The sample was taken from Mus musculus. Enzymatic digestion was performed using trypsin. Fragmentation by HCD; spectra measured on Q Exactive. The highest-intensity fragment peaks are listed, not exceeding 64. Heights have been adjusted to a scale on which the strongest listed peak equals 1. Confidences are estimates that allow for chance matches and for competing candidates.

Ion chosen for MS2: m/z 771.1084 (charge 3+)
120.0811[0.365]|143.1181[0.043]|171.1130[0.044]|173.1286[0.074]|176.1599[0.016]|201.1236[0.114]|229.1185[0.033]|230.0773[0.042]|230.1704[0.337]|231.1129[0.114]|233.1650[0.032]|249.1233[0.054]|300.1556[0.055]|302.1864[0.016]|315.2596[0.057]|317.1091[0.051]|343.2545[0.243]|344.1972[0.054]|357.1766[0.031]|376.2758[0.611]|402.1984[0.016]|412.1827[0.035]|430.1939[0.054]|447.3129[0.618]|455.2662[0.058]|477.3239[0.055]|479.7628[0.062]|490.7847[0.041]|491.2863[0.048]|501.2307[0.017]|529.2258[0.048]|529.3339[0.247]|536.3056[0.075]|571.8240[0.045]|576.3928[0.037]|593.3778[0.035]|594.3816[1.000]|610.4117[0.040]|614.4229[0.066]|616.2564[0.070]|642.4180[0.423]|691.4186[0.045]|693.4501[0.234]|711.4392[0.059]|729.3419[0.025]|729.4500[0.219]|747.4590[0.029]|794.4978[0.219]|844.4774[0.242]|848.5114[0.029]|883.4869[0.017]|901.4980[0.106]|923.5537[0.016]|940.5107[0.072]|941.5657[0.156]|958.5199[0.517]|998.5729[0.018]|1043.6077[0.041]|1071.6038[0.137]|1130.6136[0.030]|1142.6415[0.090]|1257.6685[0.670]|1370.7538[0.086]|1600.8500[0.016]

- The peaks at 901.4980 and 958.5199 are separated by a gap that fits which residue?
  The spacing comes out at 57.0219. That corresponds to glycine (G), residue mass 57.0215.

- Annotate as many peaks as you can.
  376.2758 (y(1) +K[+229.1629]) | 447.3129 (y(2) +A) | 594.3816 (y(3) +F) | 693.4501 (y(4) +V) | 794.4978 (y(5) +T) | 941.5657 (y(6) +F) | 343.2545 (b(1) +[+229.1629]-I) | 529.3339 (b(2) +W) | 642.4180 (b(3) +I) | 729.4500 (b(4) +S) | 844.4774 (b(5) +N[+0.9840]) | 901.4980 (b(6) +G) | 958.5199 (b(7) +G) | 1071.6038 (b(8) +L) | 1142.6415 (b(9) +A) | 1257.6685 (b(10) +D) | 1370.7538 (b(11) +I) | 923.5537 (y(6)-H2O) | 711.4392 (b(4)-H2O) | 883.4869 (b(6)-H2O) | 940.5107 (b(7)-H2O) | 1600.8500 (b(13)-H2O) | 315.2596 (a(1)) | 614.4229 (a(3)) | 1043.6077 (a(8)) | 143.1181 (internal GL-CO) | 171.1130 (internal GL) | 173.1286 (internal IS-CO) | 201.1236 (internal IS) | 229.1185 (internal DI) | 230.0773 (internal N[+0.9840]GG) | 231.1129 (internal FT-H2O) | 249.1233 (internal FT) | 300.1556 (internal LAD) | 317.1091 (internal SN[+0.9840]GG) | 357.1766 (internal GLAD) | 120.0811 (imm. F) | 230.1704 (whole tag)

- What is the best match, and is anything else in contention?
  #1 [+229.1629]-IWISN[+0.9840]GGLADIFTVFAK[+229.1629], 99%

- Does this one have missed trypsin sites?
  Missed sites: 0.

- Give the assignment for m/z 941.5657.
  m/z 941.5657 is assigned as y(6), that is, the last 6 residues (FTVFAK), charge 1+.

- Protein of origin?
  Very long-chain specific acyl-CoA dehydrogenase, mitochondrial (Acadvl, P50544), residues 249 to 265.